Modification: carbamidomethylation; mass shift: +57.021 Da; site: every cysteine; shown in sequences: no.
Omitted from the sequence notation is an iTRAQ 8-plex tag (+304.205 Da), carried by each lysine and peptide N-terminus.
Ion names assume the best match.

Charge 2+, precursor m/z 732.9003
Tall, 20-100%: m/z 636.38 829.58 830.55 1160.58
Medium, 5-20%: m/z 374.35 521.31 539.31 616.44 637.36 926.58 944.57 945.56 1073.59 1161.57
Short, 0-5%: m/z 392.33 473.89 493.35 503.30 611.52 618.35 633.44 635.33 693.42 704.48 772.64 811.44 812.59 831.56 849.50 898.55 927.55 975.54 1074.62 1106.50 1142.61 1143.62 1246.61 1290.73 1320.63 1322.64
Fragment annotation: y6 (616.44); y8 (772.64); y9 (829.58); y10 (944.57); y11 (1073.59); b1 (392.33); b2 (521.31); b3 (636.38); b4 (693.42); b6 (849.50); b9 (1106.50); b11 (1290.73); y9-H2O (811.44); y10-H2O (926.58); b2-H2O (503.30); b3-H2O (618.35); b8-H2O (975.54); a2 (493.35); b3 isotope (637.36); y9 isotope (830.55); y10 isotope (945.56); y11 isotope (1074.62)
Suggested sequence: SEN(+0.98)GGVGSLLAR
ID confidence: very strong
Mods: deamidation on N3 | Molecular formula: C54[13C]7H105N18[15N]O22 | Theoretical neutral mass: 1463.7887 Da | Error: -1.8 ppm | Cleavages seen: 7 of 11 | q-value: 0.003 | Neutral mass: 1463.786 Da

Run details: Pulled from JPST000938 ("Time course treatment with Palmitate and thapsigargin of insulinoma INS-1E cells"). The specimen is from Rattus rattus. The protein sample was treated with trypsin for digestion. The mass spectrometer used was LTQ Orbitrap Velos, with CID as the fragmentation method. Expect fragment mass errors of up to 0.5 m/z.